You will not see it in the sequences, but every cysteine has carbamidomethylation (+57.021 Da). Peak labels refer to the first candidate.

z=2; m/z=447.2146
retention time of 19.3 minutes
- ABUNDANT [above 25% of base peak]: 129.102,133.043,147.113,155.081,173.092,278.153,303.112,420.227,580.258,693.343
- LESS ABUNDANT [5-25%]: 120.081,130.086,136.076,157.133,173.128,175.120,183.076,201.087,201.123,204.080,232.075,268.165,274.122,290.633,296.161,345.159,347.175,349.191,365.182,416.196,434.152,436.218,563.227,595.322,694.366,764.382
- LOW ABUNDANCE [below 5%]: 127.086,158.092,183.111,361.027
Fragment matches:
m/z 147.11: y1 +K
m/z 278.15: y2 +M
m/z 349.19: y3 +A
m/z 420.23: y4 +A
m/z 580.26: y5 +C
m/z 290.63: y5 2+
m/z 693.34: y6 +I
m/z 347.18: y6 2+
m/z 764.38: y7 +A
m/z 201.09: b2 +EA
m/z 129.10: y1-H2O
m/z 130.09: y1-NH3
m/z 563.23: y5-NH3
m/z 183.08: b2-H2O
m/z 296.16: b3-H2O
m/z 173.09: a2
m/z 204.08: int CA-CO
m/z 232.08: int CA
m/z 274.12: int IC
m/z 303.11: int CAA
m/z 345.16: int AIC
m/z 416.20: int AICA
m/z 434.15: int CAAM
m/z 133.04: imm. C(cam)
Candidate sequences:
1. EAICAAMK 0.99
Modified residues: only the fixed ones
Formula: C36H64N10O12S2
Calculated monoisotopic mass: 892.4147 Da
Matched intensity: 78%
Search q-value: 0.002
Measured neutral mass: 892.415 Da

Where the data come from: Proteolysis: trypsin. The instrument was Q Exactive HF, and the fragmentation method was HCD.